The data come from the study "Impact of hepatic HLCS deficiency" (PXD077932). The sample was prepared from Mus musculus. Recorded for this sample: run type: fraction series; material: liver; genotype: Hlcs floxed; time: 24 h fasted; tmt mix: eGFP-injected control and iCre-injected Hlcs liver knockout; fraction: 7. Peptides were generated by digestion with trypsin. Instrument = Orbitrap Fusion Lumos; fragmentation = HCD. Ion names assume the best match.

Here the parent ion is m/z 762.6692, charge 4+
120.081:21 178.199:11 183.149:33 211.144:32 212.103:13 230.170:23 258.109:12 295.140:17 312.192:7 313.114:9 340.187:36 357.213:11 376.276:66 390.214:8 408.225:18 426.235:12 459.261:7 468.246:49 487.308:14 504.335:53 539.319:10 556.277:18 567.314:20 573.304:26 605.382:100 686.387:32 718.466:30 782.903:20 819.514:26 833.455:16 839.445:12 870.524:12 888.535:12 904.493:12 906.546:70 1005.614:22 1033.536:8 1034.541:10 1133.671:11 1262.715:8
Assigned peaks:
* 376.276 = y1 +K[+229.1629]
* 504.335 = y2 +Q
* 605.382 = y3 +T
* 718.466 = y4 +L
* 819.514 = y5 +T
* 906.546 = y6 +S
* 1005.614 = y7 +V
* 1133.671 = y8 +Q
* 1262.715 = y9 +E
* 212.103 = b2 +NP
* 426.235 = b4 +TL
* 573.304 = b5 +F
* 686.387 = b6 +I
* 833.455 = b7 +F
* 904.493 = b8 +A
* 1033.536 = b9 +E
* 487.308 = y2-17
* 888.535 = y6-18
* 295.140 = b3-18
* 408.225 = b4-18
* 556.277 = b5-17
* 183.149 = internal IP-28
* 211.144 = internal IP
* 258.109 = internal EQ
* 312.192 = internal PTL
* 340.187 = internal PLE
* 459.261 = internal PTLF
* 468.246 = internal PLEQ
* 567.314 = internal PLEQV
* 120.081 = immonium F
* 230.170 = tag ion
* 1034.541 = b9 isotope
Best candidate: NPTLFIFAENDTVIPLEQVSTLTQK[+229.1629]
Certainty: confident
Close rivals: none close
PTMs: a TMT 6/10/11-plex tag on K25; Theoretical neutral mass: 3046.6430 Da; Error: +1.6 ppm; Share of listed intensity explained: 90%; Species: Mus musculus; Neutral mass: 3046.648 Da; Residues the ladder does not order: N1-P2, T3-L4, N10-L16